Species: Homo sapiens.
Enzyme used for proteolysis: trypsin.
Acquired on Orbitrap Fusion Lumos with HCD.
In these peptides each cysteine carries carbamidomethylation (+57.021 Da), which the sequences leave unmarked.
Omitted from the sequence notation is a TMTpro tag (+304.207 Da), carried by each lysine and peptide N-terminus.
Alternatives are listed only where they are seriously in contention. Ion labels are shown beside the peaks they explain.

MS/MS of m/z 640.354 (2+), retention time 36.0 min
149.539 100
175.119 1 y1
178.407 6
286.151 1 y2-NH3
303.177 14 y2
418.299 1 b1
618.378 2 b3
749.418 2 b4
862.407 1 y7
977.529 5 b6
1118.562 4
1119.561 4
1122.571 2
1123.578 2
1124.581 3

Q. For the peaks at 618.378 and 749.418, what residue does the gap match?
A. A residue mass of 131.040, that of methionine (M), matches the observed gap of 131.040.

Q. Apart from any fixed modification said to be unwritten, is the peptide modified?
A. Nope.

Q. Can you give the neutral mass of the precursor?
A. Result 1278.693 Da; calc: (m/z − 1.00728) × 2.

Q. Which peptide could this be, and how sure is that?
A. LAEMLDQR (99%)

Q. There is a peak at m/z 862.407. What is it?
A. mz=862.407; ion=y7; description=the last 7 residues (AEMLDQR), charge 1+